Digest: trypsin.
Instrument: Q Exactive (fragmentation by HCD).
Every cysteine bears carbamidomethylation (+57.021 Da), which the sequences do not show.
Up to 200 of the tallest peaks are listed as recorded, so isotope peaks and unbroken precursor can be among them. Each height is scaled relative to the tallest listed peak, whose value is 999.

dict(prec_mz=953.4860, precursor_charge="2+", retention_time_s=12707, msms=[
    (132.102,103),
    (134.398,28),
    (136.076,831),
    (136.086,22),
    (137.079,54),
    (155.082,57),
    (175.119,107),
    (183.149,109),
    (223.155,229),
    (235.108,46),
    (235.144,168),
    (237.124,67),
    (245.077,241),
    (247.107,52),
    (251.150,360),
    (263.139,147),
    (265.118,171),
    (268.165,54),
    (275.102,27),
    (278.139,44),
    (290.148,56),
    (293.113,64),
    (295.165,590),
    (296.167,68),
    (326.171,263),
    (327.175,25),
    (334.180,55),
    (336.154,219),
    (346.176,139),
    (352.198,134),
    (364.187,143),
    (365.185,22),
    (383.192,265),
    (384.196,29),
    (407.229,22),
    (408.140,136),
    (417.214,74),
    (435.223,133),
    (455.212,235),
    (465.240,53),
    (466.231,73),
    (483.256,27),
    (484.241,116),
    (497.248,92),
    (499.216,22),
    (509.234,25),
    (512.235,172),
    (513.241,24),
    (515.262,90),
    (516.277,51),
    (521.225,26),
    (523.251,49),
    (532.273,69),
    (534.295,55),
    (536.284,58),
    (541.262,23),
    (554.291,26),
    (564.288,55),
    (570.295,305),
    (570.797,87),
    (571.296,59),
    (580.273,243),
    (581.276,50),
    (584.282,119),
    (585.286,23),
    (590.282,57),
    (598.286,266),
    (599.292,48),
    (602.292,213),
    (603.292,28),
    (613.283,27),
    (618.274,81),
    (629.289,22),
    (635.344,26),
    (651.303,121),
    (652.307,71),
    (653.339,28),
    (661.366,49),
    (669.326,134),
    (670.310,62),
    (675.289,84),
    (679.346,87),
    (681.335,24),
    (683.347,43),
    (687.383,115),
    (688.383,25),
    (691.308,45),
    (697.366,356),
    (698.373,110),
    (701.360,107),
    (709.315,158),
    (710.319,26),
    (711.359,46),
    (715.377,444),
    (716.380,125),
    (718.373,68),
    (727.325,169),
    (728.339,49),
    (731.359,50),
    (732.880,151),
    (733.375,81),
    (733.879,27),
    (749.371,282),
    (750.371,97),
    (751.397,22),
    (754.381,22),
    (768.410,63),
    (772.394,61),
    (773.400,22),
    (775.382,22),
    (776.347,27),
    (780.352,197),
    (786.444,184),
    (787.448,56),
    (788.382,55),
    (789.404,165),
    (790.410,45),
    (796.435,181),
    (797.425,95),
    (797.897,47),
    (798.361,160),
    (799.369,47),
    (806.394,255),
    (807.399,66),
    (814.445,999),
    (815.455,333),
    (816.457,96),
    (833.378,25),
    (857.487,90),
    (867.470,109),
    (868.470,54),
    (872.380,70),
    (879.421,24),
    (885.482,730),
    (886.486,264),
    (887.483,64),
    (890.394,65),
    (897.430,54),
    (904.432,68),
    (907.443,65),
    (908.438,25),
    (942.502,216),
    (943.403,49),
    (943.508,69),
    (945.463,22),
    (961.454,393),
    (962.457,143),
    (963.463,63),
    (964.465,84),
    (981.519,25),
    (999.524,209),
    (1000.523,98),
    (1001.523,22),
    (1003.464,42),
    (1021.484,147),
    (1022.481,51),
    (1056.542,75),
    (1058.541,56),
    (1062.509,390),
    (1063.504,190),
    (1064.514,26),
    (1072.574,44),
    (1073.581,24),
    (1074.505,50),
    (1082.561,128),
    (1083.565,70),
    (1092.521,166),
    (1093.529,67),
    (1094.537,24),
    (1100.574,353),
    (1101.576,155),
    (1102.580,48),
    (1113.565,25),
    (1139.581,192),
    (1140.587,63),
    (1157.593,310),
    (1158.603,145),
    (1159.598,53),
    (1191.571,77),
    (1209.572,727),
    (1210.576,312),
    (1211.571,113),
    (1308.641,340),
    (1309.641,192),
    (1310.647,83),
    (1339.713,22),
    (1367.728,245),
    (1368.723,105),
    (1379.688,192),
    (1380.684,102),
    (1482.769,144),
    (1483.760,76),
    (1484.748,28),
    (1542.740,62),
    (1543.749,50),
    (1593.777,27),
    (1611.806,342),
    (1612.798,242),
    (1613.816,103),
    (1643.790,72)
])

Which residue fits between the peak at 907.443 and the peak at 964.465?
Observed 57.022, residue mass 57.021, matched to glycine (G).

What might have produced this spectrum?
{"HITYSLVAGGTGPLDEYL": "99%"}

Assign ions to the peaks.
m/z 132.102: y1
m/z 136.076: Imm-Y
m/z 137.079: Imm-Y+i
m/z 155.082: int. GP
m/z 223.155: a2
m/z 237.124: int. TY-CO
m/z 245.077: int. DE
m/z 247.107: int. TY-H2O
m/z 251.150: b2
m/z 265.118: int. TY
m/z 268.165: int. GPL
m/z 275.102: int. EY-H2O
m/z 293.113: int. EY
m/z 295.165: y2
m/z 296.167: y2+i
m/z 326.171: int. PLD
m/z 327.175: int. PLD+i
m/z 346.176: int. YSL-H2O
m/z 352.198: b3
m/z 364.187: int. YSL
m/z 383.192: int. GPLD
m/z 384.196: int. GPLD+i
m/z 408.140: int. DEY
m/z 455.212: int. PLDE
m/z 497.248: b4-H2O
m/z 515.262: b4
m/z 521.225: y4-H2O
m/z 570.295: b12-H2O^2
m/z 570.797: b12-H2O^2+i
m/z 571.296: b12-H2O^2+2i
m/z 584.282: b5-H2O
m/z 585.286: b5-H2O+i
m/z 602.292: b5
m/z 603.292: b5+i
m/z 618.274: int. PLDEY
m/z 687.383: a6
m/z 688.383: a6+i
m/z 697.366: b6-H2O
m/z 698.373: b6-H2O+i
m/z 715.377: b6
m/z 716.380: b6+i
m/z 731.359: y6-H2O
m/z 732.880: b15-H2O^2
m/z 749.371: y6
m/z 750.371: y6+i
m/z 788.382: y7-H2O
m/z 796.435: b7-H2O
m/z 806.394: y7
m/z 807.399: y7+i
m/z 814.445: b7
m/z 815.455: b7+i
m/z 816.457: b7+2i
m/z 857.487: a8
m/z 867.470: b8-H2O
m/z 868.470: b8-H2O+i
m/z 885.482: b8
m/z 886.486: b8+i
m/z 887.483: b8+2i
m/z 907.443: y8
m/z 908.438: y8+i
m/z 942.502: b9
m/z 943.508: b9+i
m/z 964.465: y9
m/z 981.519: b10-H2O
m/z 999.524: b10
m/z 1000.523: b10+i
m/z 1001.523: b10+2i
m/z 1003.464: y10-H2O
m/z 1021.484: y10
m/z 1022.481: y10+i
m/z 1072.574: a11
m/z 1073.581: a11+i
m/z 1074.505: y11-H2O
m/z 1082.561: b11-H2O
m/z 1083.565: b11-H2O+i
m/z 1092.521: y11
m/z 1093.529: y11+i
m/z 1094.537: y11+2i
m/z 1100.574: b11
m/z 1101.576: b11+i
m/z 1102.580: b11+2i
m/z 1139.581: b12-H2O
m/z 1140.587: b12-H2O+i
m/z 1157.593: b12
m/z 1158.603: b12+i
m/z 1159.598: b12+2i
m/z 1367.728: b14
m/z 1368.723: b14+i
m/z 1482.769: b15
m/z 1483.760: b15+i
m/z 1593.777: b16-H2O
m/z 1611.806: b16
m/z 1612.798: b16+i

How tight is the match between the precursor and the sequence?
The calculated value is m/z 953.4833, and the resulting error is +2.9 ppm.